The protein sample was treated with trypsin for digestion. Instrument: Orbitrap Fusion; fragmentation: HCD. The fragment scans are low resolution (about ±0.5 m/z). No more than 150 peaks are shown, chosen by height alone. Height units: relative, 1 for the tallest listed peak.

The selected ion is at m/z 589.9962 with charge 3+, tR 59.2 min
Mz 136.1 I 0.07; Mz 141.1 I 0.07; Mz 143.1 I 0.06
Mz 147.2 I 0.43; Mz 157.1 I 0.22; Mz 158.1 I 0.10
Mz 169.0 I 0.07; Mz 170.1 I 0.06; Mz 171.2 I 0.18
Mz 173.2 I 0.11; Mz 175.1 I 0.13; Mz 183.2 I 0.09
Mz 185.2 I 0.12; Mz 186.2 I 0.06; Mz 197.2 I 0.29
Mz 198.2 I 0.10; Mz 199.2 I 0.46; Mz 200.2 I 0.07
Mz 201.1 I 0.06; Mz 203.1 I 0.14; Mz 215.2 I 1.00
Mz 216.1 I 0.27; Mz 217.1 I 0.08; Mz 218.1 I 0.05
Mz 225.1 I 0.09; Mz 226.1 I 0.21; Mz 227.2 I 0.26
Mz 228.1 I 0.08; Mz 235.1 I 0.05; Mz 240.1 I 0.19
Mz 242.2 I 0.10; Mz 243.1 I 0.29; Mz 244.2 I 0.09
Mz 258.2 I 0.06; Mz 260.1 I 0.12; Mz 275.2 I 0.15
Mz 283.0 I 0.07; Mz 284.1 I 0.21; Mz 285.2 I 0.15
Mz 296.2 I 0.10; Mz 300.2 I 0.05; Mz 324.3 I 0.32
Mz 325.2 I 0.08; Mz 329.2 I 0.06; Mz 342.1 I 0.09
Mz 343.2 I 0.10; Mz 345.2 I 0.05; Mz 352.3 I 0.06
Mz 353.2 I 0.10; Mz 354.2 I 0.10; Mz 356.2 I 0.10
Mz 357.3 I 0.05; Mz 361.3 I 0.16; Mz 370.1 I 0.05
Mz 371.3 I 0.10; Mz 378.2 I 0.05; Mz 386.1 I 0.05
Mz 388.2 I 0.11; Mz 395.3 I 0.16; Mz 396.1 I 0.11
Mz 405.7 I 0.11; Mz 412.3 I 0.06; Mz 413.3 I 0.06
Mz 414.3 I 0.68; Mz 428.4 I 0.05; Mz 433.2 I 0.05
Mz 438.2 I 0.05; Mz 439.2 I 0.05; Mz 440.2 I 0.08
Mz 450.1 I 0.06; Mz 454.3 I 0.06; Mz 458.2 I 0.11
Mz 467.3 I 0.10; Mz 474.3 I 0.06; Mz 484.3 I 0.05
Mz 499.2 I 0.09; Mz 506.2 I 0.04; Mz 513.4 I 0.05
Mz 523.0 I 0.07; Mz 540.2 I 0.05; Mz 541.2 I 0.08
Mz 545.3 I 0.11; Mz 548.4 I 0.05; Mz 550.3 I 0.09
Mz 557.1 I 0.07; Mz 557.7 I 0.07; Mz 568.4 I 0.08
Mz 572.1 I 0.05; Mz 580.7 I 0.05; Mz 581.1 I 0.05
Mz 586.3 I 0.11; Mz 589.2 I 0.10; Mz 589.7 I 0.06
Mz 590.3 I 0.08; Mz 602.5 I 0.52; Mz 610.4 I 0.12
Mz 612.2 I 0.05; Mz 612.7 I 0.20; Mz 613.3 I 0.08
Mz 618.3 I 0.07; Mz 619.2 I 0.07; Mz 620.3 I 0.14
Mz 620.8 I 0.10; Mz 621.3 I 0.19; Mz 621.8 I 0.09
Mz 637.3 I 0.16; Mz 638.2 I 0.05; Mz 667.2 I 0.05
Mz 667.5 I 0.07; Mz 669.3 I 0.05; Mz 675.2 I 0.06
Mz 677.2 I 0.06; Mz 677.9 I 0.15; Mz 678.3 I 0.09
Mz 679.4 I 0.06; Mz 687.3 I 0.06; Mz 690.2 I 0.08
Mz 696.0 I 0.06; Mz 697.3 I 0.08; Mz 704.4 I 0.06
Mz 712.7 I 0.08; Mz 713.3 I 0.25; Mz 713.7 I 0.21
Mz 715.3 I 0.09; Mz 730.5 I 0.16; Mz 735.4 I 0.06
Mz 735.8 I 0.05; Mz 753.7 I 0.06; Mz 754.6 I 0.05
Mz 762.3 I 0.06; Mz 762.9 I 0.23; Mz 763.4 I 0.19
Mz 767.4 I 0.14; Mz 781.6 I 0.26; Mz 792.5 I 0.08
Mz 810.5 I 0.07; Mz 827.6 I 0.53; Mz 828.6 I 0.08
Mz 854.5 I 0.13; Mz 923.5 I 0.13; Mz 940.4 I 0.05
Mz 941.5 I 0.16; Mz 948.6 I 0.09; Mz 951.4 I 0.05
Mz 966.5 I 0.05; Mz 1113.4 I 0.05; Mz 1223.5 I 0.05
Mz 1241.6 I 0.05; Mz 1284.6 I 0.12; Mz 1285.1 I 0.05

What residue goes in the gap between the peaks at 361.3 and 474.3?
Observed 113.0, residue mass 113.1, matched to leucine or isoleucine (L/I).

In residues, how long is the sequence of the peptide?
17 residues.

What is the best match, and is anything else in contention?
1. ILEKPADSSPQGAITLK (99%)

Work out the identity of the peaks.
147.2 is y1, 199.2 is a2, 227.2 is b2, 260.1 is y2, 356.2 is b3, 361.3 is y3, 414.3 is y8++, 467.3 is b4-NH3, 474.3 is y4, 484.3 is b4, 545.3 is y5, 602.5 is y6, 704.4 is b14++, 730.5 is y7, 767.4 is b7, 827.6 is y8, 828.6 is y8 isotope, 854.5 is b8, 923.5 is b9-H2O, 941.5 is b9, 1284.6 is y13

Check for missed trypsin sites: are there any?
Count: 0.

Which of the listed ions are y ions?
y1, y2, y3, y4, y5, y6, y7, y8 and y13.

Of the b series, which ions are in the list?
b2, b3, b4, b7, b8, b9 and b14.